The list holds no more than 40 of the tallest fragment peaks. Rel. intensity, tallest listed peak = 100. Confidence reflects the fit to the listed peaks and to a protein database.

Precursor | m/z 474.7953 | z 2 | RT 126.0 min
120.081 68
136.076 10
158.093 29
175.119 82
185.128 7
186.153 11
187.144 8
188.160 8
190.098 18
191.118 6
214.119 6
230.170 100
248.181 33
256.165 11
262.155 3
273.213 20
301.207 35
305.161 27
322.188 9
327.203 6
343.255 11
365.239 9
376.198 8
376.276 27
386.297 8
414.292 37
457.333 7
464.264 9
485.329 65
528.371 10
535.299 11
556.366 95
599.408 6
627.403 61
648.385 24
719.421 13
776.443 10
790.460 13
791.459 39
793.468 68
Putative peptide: [TMT6plex]-ALAAAFR
Reliability: 0.99
Formula: C41[13C]4H74N11[15N]O10
Error: +0.5 ppm
Matched intensity: 72%
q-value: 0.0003
Protein: Matrix metalloproteinase-23 (MMP23B, O75900)
Protein's organism: Homo sapiens
Order not fixed by the main ion series: none
Peak identities:
- 230.170: whole tag
- 556.366: b4
- 175.119: y1
- 120.081: imm. F
- 485.329: b3
- 627.403: b5
- 414.292: b2
- 301.207: b1
- 158.093: y1-17
- 305.161: y2-17
- 648.385: y6
- 273.213: a1
- 535.299: y5
- 256.165: int LAA
- 528.371: a4
- 464.264: y4
- 322.188: y2
- 376.198: y3-17
- 386.297: a2
- 457.333: a3
- 185.128: int LA
- 599.408: a5
- 327.203: int LAAA
- 214.119: int AAA

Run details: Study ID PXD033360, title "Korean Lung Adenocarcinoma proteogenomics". Taxonomy: Homo sapiens. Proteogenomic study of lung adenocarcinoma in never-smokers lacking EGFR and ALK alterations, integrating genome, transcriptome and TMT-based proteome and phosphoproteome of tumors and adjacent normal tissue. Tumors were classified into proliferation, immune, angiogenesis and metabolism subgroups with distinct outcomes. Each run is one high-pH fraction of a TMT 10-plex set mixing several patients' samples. Experimental condition: material: lung tissue; clinical group: never-smoker lung adenocarcinoma without EGFR or ALK alteration; extract: tryptic peptides, high-pH reversed-phase fraction, global proteome; fraction: 21. Digested with trypsin. Peptides were fragmented with HCD and the spectra were recorded on Q Exactive.